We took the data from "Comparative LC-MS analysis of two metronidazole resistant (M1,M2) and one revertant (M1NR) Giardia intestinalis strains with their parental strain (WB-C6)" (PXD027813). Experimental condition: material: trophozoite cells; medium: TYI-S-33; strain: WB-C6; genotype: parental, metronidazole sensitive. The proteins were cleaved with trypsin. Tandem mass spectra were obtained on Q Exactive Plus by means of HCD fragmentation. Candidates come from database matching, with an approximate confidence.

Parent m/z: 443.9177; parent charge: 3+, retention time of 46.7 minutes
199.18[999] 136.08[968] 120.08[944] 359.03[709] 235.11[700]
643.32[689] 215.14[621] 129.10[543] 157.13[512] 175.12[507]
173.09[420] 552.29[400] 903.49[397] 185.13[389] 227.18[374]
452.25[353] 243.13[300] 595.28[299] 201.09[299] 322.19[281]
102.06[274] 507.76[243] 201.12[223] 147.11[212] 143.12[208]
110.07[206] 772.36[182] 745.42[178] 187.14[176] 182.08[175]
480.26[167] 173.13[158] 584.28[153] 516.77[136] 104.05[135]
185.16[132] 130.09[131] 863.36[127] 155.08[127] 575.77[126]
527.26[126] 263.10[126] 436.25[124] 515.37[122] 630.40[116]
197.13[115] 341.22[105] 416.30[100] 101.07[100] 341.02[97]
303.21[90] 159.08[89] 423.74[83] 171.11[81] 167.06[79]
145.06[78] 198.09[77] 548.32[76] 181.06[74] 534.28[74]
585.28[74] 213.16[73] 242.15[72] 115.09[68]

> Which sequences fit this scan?
LLAEGTDDVLKR - 99%

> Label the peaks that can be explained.
199.18 a(2); 175.12 y(1); 552.29 y(10)++; 903.49 y(8); 227.18 b(2); 452.25 y(8)++; 102.06 imm E; 507.76 y(9)-H2O++; 745.42 y(6); 516.77 y(9)++; 515.37 y(4); 630.40 y(5); 416.30 y(3); 303.21 y(2); 423.74 y(7)++

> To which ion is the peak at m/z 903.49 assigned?
It is y(8) at m/z 903.49: the last 8 residues (GTDDVLKR), charge 1+.

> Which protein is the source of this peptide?
Kelch repeat-containing protein (GL50803_0015054, A8BQU3, Giardia intestinalis), residues 733 to 744.

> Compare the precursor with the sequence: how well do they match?
+1.0 ppm, based on a calculated m/z of 443.9173.

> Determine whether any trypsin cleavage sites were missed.
The number of missed sites is 1: after K11.